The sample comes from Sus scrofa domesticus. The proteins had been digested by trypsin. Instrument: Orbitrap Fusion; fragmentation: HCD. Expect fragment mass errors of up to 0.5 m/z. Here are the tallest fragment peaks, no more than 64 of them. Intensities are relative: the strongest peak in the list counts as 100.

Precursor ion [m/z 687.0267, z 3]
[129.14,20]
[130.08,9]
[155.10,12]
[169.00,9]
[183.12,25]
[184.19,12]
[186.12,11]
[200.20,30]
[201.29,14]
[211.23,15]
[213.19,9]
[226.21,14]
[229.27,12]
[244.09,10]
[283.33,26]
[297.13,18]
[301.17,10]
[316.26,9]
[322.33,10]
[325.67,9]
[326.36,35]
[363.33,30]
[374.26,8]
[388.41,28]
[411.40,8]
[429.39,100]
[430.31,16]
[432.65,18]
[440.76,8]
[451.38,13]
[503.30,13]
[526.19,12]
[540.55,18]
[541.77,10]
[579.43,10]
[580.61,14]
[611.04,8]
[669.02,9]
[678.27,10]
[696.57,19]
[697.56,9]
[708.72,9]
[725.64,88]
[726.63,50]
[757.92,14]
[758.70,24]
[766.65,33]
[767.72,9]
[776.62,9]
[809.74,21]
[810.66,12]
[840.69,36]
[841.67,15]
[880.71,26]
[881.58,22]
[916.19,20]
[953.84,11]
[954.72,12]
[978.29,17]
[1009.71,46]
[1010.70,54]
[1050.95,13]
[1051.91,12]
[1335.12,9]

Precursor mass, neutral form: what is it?
2058.058 Da, obtained as 3 × (m/z − 1.00728).

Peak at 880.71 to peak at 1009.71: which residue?
They sit 129.00 apart, and that matches glutamate (E) (residue mass 129.04).

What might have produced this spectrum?
- (ac)-SNPFAHLAEPLDPAQPGKK - 99%

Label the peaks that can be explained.
b2-H2O	226.21
y4-H2O	411.40
y4	429.39
y4 M+1	430.31
y10^2	526.19
y5-NH3	540.55
b6	696.57
b6 M+1	697.56
y7	725.64
y7 M+1	726.63
b7	809.74
b7 M+1	810.66
y8	840.69
y8 M+1	841.67
b8	880.71
y9	953.84
b9	1009.71
y10	1050.95

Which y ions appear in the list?
y4, y7, y8, y9 and y10.